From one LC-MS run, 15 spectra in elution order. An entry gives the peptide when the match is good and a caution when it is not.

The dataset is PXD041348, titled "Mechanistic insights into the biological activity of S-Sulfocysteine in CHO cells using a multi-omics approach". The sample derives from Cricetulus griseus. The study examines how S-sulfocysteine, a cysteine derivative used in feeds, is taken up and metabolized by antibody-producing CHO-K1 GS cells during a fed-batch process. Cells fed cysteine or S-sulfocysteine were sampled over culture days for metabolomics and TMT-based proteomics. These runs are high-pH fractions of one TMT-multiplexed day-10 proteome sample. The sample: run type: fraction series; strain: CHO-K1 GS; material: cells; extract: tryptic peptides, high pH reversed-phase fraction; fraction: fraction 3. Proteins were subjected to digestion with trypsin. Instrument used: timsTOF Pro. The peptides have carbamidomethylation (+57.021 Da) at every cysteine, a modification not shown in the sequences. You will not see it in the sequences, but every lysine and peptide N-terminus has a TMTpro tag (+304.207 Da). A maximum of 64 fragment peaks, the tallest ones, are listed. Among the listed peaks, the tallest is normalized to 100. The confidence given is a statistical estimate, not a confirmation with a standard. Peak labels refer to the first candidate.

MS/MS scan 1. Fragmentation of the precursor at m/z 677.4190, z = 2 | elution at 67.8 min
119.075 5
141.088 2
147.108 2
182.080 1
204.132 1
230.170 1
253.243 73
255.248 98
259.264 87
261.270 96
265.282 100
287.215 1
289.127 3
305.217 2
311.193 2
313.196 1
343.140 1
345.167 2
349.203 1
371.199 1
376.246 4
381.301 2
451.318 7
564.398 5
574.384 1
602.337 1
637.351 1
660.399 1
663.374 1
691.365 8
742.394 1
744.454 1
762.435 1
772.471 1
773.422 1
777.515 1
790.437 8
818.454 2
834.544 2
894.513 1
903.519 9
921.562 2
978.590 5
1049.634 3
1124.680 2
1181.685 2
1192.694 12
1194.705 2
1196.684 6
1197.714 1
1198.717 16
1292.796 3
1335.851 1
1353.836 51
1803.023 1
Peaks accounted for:
451.318 → y1 +K
564.398 → y2 +L
777.515 → y4 +NV
834.544 → y5 +G
921.562 → y6 +S
978.590 → y7 +G
376.246 → b1 +A
691.365 → b5
790.437 → b6 +V
903.519 → b7 +L
773.422 → b6-NH3
663.374 → a5
762.435 → a6
1353.836 → precursor
Top candidate: AGSGNVLK
Certainty: high
Precursor error: -2.8 ppm

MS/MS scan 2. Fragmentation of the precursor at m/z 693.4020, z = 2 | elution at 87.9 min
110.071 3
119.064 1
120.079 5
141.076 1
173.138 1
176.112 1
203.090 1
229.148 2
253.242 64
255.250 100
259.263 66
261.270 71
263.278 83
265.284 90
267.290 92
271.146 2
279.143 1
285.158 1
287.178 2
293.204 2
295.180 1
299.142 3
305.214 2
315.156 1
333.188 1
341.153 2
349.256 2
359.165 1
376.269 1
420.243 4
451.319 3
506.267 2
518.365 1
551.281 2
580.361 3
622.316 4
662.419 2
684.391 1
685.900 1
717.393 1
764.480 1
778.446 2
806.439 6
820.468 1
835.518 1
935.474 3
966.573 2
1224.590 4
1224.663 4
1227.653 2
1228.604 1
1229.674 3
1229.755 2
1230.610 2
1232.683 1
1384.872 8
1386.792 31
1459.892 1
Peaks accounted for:
451.319 → y1 +K
580.361 → y2 +E
764.480 → y4 +AL
835.518 → y5 +A
420.243 → b1 +D
551.281 → b2 +M
622.316 → b3 +A
806.439 → b5 +AL
935.474 → b6 +E
778.446 → a5
684.391 → precursor-H2O++
305.214 → whole tag
Top candidate: DMAALEK
Certainty: low

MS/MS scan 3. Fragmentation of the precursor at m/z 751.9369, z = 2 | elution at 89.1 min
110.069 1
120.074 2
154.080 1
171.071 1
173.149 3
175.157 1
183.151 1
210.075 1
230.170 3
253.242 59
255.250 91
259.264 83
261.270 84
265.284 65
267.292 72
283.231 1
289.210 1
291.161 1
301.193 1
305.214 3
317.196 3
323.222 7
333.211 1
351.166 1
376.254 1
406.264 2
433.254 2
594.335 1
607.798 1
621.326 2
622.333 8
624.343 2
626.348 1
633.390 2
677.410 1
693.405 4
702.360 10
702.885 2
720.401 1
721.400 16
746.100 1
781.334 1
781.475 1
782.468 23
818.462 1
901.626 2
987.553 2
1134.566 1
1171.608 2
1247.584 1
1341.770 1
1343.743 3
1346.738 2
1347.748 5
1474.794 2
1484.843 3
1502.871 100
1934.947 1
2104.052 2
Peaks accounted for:
782.468 → y4
406.264 → b1 +T
622.333 → b3 +SE
721.400 → b4 +V
594.335 → a3
693.405 → a4
1502.871 → precursor
305.214 → whole tag
Top candidate: TSEVPFSK
Certainty: low

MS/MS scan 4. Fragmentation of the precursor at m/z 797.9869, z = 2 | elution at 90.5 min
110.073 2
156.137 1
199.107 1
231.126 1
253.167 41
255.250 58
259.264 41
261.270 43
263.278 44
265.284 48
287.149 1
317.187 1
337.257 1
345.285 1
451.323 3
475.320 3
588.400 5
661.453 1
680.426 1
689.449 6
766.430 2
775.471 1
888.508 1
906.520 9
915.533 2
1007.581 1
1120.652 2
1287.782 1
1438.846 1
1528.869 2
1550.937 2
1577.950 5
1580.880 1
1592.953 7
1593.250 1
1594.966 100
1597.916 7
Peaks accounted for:
451.323 → y1 +K
680.426 → y3 +TQ
906.520 → y5 +PE
1007.581 → y6 +T
1120.652 → y7 +L
475.320 → b2 +GL
588.400 → b3 +L
689.449 → b4 +T
915.533 → b6 +PE
888.508 → y5-H2O
661.453 → a4
1594.966 → precursor
Top candidate: GLLTPETQK
Certainty: moderate

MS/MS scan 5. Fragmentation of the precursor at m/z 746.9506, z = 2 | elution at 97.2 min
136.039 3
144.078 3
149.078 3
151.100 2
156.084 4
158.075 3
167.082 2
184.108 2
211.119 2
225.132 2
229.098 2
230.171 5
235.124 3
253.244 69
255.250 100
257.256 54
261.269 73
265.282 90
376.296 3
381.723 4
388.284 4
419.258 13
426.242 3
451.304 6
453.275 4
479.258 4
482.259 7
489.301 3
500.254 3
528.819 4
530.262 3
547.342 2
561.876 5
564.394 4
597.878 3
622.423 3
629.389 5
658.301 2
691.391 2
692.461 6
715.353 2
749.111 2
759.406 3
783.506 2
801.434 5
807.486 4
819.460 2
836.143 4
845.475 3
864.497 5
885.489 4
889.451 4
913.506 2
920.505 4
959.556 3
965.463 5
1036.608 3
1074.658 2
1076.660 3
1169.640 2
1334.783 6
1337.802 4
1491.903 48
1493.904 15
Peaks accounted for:
564.394 → y2 +LK
692.461 → y4 +AG
807.486 → y5 +D
864.497 → y6 +G
489.301 → y7++ +L
1074.658 → y8 +P
419.258 → b1 +N
629.389 → b3 +PL
801.434 → b5 +GD
528.819 → y8-H2O++
Top candidate: NPLGDAGLK
Certainty: moderate

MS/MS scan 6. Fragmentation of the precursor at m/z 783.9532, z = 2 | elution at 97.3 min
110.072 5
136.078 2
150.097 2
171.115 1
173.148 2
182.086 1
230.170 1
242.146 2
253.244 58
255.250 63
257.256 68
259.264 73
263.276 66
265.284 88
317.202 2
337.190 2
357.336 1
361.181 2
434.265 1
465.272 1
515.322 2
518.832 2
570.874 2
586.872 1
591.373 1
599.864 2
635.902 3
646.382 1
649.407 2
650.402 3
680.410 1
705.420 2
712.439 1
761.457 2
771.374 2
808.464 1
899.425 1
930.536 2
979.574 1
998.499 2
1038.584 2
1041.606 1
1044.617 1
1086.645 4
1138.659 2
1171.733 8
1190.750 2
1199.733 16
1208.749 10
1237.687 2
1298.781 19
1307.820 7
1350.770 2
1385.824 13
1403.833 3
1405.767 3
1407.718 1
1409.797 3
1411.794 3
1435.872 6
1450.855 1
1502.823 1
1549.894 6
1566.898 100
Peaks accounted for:
434.265 → b1 +E
1086.645 → b4 +KYG
1199.733 → b5 +I
1298.781 → b6 +V
1385.824 → b7 +S
591.373 → b5-H2O++
1171.733 → a5
1566.898 → precursor
136.078 → Y immonium
Top candidate: EKYGIVSY
Certainty: low

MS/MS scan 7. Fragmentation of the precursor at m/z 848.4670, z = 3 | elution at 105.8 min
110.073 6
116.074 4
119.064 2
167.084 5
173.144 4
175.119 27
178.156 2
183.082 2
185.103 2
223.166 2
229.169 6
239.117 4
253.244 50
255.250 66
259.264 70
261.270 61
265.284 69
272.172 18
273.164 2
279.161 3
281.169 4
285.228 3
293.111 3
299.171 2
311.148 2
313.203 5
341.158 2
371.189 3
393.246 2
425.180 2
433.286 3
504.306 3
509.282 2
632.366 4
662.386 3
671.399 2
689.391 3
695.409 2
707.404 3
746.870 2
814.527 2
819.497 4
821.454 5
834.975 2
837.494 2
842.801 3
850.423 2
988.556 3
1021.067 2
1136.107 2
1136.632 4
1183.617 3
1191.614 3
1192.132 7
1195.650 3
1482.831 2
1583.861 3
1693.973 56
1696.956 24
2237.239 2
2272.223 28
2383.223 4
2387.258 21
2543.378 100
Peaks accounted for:
175.119 → y1 +R
272.172 → y2 +P
819.497 → y4 +KD
504.306 → b2 +AQ
632.366 → b3 +Q
689.391 → b4 +G
2272.223 → b15
1136.632 → b15++
842.801 → precursor-NH3+++
2543.378 → precursor
Top candidate: AQQGLNAALFYENKDPR
Certainty: low
Runners-up: PAPYPSRPHRRNPASPANPR isolated at M+1 (very low)
The evidence is split between these peptides.

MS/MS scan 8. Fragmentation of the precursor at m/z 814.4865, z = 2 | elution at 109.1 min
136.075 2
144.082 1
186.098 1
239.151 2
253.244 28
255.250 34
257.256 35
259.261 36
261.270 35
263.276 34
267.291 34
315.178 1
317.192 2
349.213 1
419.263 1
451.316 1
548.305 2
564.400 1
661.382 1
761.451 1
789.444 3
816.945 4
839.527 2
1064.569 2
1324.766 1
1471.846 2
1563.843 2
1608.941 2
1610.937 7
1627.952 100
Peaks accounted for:
451.316 → y1 +K
564.400 → y2 +I
839.527 → y4 +FQ
419.263 → b1 +N
548.305 → b2 +E
661.382 → b3 +L
789.444 → b4 +Q
1064.569 → b6 +FQ
761.451 → a4
Top candidate: NELQFQIK
Certainty: high
Precursor error: -0.4 ppm

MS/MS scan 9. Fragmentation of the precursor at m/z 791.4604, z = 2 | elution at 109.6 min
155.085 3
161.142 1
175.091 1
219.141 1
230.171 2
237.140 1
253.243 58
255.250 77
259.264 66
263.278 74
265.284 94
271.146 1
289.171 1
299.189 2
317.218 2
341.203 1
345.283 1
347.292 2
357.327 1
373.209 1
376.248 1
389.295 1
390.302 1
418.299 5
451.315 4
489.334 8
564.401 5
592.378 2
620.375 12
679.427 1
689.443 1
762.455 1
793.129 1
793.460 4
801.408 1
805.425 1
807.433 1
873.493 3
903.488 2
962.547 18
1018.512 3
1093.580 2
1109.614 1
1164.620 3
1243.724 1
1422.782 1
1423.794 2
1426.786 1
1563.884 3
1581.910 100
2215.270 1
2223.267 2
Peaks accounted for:
451.315 → y1 +K
564.401 → y2 +L
679.427 → y3 +D
962.547 → y6 +PGE
1093.580 → y7 +M
1164.620 → y8 +A
418.299 → b1 +L
489.334 → b2 +A
620.375 → b3 +M
903.488 → b6 +PGE
1018.512 → b7 +D
390.302 → a1
592.378 → a3
1581.910 → precursor
Top candidate: LAMPGEDLK
Certainty: moderate

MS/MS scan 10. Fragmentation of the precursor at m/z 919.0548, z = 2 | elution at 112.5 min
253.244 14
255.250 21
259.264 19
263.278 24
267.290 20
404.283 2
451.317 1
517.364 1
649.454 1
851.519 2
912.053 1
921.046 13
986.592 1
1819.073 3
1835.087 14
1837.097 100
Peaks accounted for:
451.317 → y1 +K
649.454 → y3 +VV
851.519 → y5 +SD
404.283 → b1 +V
517.364 → b2 +L
986.592 → b7
1837.097 → precursor
Top candidate: VLGQNGISDVVK
Certainty: high
Precursor error: -0.8 ppm

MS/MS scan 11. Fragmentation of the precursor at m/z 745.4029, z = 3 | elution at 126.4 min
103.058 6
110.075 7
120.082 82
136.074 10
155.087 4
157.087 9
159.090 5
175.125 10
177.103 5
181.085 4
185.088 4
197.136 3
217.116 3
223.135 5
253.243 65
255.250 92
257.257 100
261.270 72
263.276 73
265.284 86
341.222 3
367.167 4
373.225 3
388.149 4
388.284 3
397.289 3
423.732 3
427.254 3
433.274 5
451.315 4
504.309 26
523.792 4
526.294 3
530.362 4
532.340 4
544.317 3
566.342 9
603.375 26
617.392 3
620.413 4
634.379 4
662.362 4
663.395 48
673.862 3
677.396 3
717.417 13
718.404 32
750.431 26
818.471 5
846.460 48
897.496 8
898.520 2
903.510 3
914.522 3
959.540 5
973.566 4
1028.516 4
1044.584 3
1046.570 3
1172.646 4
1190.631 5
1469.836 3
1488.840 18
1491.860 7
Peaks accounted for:
566.342 → y2 +KD
663.395 → y3 +P
750.431 → y4 +S
897.496 → y5 +F
433.274 → b1 +Q
504.309 → b2 +A
603.375 → b3 +V
718.404 → b4 +D
846.460 → b5 +Q
959.540 → b6 +I
1046.570 → b7 +S
1190.631 → b9 +SG
818.471 → a5
617.392 → internal SPK
120.082 → F immonium
Top candidate: QAVDQISSGFFSPKD
Certainty: very high
Precursor error: -0.3 ppm

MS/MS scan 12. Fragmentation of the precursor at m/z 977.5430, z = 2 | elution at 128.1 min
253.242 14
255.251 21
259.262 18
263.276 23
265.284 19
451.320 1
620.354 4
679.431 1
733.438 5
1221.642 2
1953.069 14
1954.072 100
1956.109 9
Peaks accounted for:
451.320 → y1 +K
679.431 → y3 +VE
1221.642 → y8
620.354 → b3 +SID
733.438 → b4 +I
1954.072 → precursor
Top candidate: SIDIPSGWDVEK
Certainty: high
Precursor error: +0.5 ppm

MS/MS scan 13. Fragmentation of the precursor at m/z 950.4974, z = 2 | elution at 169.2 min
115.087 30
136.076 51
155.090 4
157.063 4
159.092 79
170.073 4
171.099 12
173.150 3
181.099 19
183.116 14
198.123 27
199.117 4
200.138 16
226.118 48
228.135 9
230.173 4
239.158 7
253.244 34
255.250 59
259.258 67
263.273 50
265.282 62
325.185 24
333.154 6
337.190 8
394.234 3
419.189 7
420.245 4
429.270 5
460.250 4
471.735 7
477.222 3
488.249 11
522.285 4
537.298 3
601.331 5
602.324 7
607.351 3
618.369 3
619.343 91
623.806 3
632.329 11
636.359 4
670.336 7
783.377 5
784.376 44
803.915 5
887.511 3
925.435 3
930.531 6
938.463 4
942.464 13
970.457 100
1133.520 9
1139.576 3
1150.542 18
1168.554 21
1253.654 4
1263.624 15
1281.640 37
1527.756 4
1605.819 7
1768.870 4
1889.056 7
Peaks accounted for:
394.234 → y3 +VYL
522.285 → y4 +Q
619.343 → y5 +P
930.531 → y8 +PTI
420.245 → b1 +D
670.336 → b3 +YS
784.376 → b4 +N
970.457 → b5 +W
1168.554 → b7 +PT
1281.640 → b8 +I
1605.819 → b11 +PQV
1768.870 → b12 +Y
602.324 → y5-NH3
1150.542 → b7-H2O
1263.624 → b8-H2O
942.464 → a5
198.123 → internal PQ-CO
200.138 → internal QV-CO
226.118 → internal PQ
228.135 → internal QV
325.185 → internal PQV
488.249 → internal PQVY
537.298 → internal PTIPQ
136.076 → Y immonium
159.092 → W immonium
Top candidate: DYSNWPTIPQVYL
Certainty: very high
Precursor error: +3.3 ppm

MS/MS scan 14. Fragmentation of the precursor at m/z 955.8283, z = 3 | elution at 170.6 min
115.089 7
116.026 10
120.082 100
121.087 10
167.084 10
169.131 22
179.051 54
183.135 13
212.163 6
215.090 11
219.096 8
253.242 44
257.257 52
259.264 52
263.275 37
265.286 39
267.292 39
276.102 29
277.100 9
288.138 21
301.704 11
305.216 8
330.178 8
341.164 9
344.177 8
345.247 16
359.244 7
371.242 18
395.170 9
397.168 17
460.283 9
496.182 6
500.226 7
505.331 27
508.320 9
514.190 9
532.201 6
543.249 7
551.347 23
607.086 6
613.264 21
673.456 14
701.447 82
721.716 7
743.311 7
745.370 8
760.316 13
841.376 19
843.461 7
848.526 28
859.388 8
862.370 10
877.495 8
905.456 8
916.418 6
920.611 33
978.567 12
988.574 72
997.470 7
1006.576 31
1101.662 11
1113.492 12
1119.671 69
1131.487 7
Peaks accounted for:
179.051 → y1 +C
276.102 → y2 +P
505.331 → b2 +VT
701.447 → b4 +PV
848.526 → b5 +F
1006.576 → b7 +AS
1119.671 → b8 +I
500.226 → y4-NH3
988.574 → b7-H2O
1101.662 → b8-H2O
673.456 → a4
120.082 → F immonium
305.216 → whole tag
121.087 → F immonium isotope
Top candidate: VTPVFASIPSDMTVEVGTNVQLPC
Certainty: high
Precursor error: +0.2 ppm

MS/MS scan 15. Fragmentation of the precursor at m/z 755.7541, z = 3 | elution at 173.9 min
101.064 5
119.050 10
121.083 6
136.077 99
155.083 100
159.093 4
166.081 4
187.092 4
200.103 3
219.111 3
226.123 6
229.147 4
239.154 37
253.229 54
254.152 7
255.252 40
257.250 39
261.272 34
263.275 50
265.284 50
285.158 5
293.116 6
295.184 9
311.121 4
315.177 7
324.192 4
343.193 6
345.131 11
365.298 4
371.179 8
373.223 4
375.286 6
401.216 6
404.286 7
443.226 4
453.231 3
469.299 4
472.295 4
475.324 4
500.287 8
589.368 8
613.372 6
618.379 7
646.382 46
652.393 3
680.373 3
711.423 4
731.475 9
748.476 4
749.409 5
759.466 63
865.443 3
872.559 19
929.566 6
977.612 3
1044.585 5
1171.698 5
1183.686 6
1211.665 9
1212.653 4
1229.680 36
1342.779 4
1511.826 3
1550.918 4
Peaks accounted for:
311.121 → y2 +YE
404.286 → b1 +V
475.324 → b2 +A
589.368 → b3 +N
646.382 → b4 +G
759.466 → b5 +L
872.559 → b6 +L
929.566 → b7 +G
1044.585 → b8 +D
1229.680 → b10 +QG
1342.779 → b11 +L
293.116 → y2-H2O
1211.665 → b10-H2O
1212.653 → b10-NH3
731.475 → a5
254.152 → internal PGV
285.158 → internal NGL
401.216 → internal PGVF
500.287 → internal PGVFV
613.372 → internal PGVFVL
136.077 → Y immonium
Top candidate: VANGLLGDQGLPGVFVLYE
Certainty: very high
Precursor error: +1.2 ppm